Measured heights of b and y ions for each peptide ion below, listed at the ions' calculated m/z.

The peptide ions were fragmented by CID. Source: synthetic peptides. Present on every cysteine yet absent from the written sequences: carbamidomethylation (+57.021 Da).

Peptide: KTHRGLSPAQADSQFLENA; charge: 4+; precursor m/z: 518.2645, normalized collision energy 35
175.108,2 (b4³⁺)|184.108,2 (b3²⁺)|
194.115,1 (b5³⁺)|204.098,108 (y2)|
230.150,4 (b2)|262.159,8 (b4²⁺)|
293.172,4 (b8³⁺)|316.851,43 (b9³⁺)|
333.140,86 (y3)|347.211,11 (b6²⁺)|
359.537,447 (b10³⁺)|367.209,30 (b3)|
383.216,287 (b11³⁺)|390.727,40 (b7²⁺)|
421.558,410 (b12³⁺)|439.254,32 (b8²⁺)|
446.225,166 (y4)|450.569,446 (b13³⁺)|
474.772,337 (b9²⁺)|523.310,3 (b4)|
538.802,431 (b10²⁺)|542.278,483 (b15³⁺)|
574.320,403 (b11²⁺)|579.973,636 (b16³⁺)|
580.331,636 (b5)|593.293,325 (y5)|
614.303,40 (y17³⁺)|622.987,809 (b17³⁺)|
631.834,225 (b12²⁺)|661.001,1000 (b18³⁺)|
675.350,137 (b13²⁺)|693.415,15 (b6)|
721.352,108 (y6)|739.379,260 (b14²⁺)|
780.448,9 (b7)|808.384,82 (y7)|
812.913,245 (b15²⁺)|852.421,5 (y16²⁺)|
869.455,52 (b16²⁺)|877.500,5 (b8)|
923.411,50 (y8)|933.977,24 (b17²⁺)|
948.537,5 (b9)|994.448,48 (y9)|
1122.506,1 (y10)

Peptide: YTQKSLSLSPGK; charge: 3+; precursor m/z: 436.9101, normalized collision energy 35
147.113,32 (y1)|151.097,11 (y3²⁺)|
194.613,40 (y4²⁺)|204.134,38 (y2)|
251.155,71 (y5²⁺)|261.140,12 (b4²⁺)|
265.118,463 (b2)|294.671,196 (y6²⁺)|
301.187,366 (y3)|304.656,50 (b5²⁺)|
351.213,32 (y7²⁺)|361.198,290 (b6²⁺)|
388.219,830 (y4)|393.177,30 (b3)|
394.729,10 (y8²⁺)|404.714,200 (b7²⁺)|
458.777,209 (y9²⁺)|461.256,106 (b8²⁺)|
501.303,466 (y5)|504.772,97 (b9²⁺)|
521.272,69 (b4)|522.806,1000 (y10²⁺)|
553.298,4 (b10²⁺)|573.330,815 (y11²⁺)|
581.809,34 (b11²⁺)|588.335,948 (y6)|
608.304,100 (b5)|701.419,49 (y7)|
721.388,169 (b6)|788.451,48 (y8)|
808.420,119 (b7)|916.546,11 (y9)|
921.504,28 (b8)|1008.536,6 (b9)

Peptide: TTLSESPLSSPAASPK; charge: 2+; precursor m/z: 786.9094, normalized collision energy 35
244.166,26 (y2)|316.187,12 (b3)|
331.198,60 (y3)|372.698,1 (y8²⁺)|
402.235,19 (y4)|403.219,39 (b4)|
473.272,8 (y5)|521.282,25 (y11²⁺)|
532.261,75 (b5)|570.325,238 (y6)|
585.804,5 (y12²⁺)|619.293,137 (b6)|
629.320,46 (y13²⁺)|657.357,228 (y7)|
685.862,406 (y14²⁺)|716.346,16 (b7)|
736.386,16 (y15²⁺)|744.389,188 (y8)|
829.430,61 (b8)|857.473,33 (y9)|
916.462,85 (b9)|954.525,1000 (y10)|
1003.494,84 (b10)|1041.557,621 (y11)|
1100.547,2 (b11)|1170.600,131 (y12)|
1171.584,103 (b12)|1242.621,73 (b13)|
1257.632,130 (y13)|1329.653,86 (b14)|
1370.716,16 (y14)|1426.706,1 (b15)|
1471.764,1 (y15)

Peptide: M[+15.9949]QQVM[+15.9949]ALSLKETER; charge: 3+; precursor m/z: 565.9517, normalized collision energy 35
175.119,18 (y1)|276.101,157 (b2)|
304.162,9 (y2)|331.677,36 (y5²⁺)|
388.219,27 (y6²⁺)|404.160,72 (b3)|
405.209,78 (y3)|431.735,230 (y7²⁺)|
488.277,45 (y8²⁺)|503.228,45 (b4)|
523.796,304 (y9²⁺)|534.252,141 (y4)|
597.313,375 (y10²⁺)|646.848,833 (y11²⁺)|
650.264,31 (b5)|662.347,88 (y5)|
710.877,1000 (y12²⁺)|721.301,49 (b6)|
774.906,67 (y13²⁺)|775.431,71 (y6)|
834.385,25 (b7)|862.463,73 (y7)|
921.417,13 (b8)|975.547,12 (y8)|
1034.501,6 (b9)|1046.584,3 (y9)|
1193.620,1 (y10)

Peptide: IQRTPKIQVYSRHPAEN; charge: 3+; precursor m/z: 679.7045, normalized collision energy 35
242.150,29 (b2)|262.103,43 (y2)|
284.130,5 (y5²⁺)|333.140,13 (y3)|
362.180,3 (y6²⁺)|398.251,31 (b3)|
419.269,77 (b7²⁺)|430.193,177 (y4)|
483.298,120 (b8²⁺)|487.228,25 (y8²⁺)|
499.299,93 (b4)|532.832,195 (b9²⁺)|
536.762,35 (y9²⁺)|567.252,47 (y5)|
596.352,74 (b5)|600.791,108 (y10²⁺)|
614.364,128 (b10²⁺)|657.333,156 (y11²⁺)|
657.880,156 (b11²⁺)|721.381,8 (y12²⁺)|
723.353,34 (y6)|724.446,168 (b6)|
735.931,275 (b12²⁺)|804.460,1000 (b13²⁺)|
810.385,168 (y7)|837.531,72 (b7)|
852.986,35 (b14²⁺)|888.505,171 (b15²⁺)|
898.482,43 (y15²⁺)|953.026,77 (b16²⁺)|
962.511,11 (y16²⁺)|965.589,26 (b8)|
973.449,243 (y8)|1064.657,9 (b9)|
1072.517,115 (y9)|1200.576,28 (y10)|
1314.753,2 (b11)

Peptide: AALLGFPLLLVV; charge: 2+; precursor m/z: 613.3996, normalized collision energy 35
217.155,108 (y2)|256.166,139 (b3)|
330.239,37 (y3)|369.250,372 (b4)|
426.271,154 (b5)|443.323,97 (y4)|
556.407,288 (y5)|573.340,855 (b6)|
653.460,1000 (y6)|670.392,50 (b7)|
783.476,43 (b8)|800.528,183 (y7)|
857.549,190 (y8)|896.560,215 (b9)|
970.634,37 (y9)|1009.644,365 (b10)|
1108.713,272 (b11)

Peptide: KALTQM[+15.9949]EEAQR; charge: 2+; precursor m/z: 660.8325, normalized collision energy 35
200.139,20 (b2)|271.668,18 (b5²⁺)|
303.178,264 (y2)|313.223,140 (b3)|
345.186,48 (b6²⁺)|374.215,441 (y3)|
390.171,56 (y6²⁺)|414.271,163 (b4)|
454.201,63 (y7²⁺)|474.229,155 (b8²⁺)|
503.257,1000 (y4)|542.330,125 (b5)|
561.266,131 (y9²⁺)|632.300,493 (y5)|
689.365,18 (b6)|779.335,453 (y6)|
818.408,193 (b7)|907.394,305 (y7)|
947.450,338 (b8)|1008.441,521 (y8)|
1018.487,162 (b9)|1121.526,222 (y9)|
1146.546,282 (b10)|1192.563,360 (y10)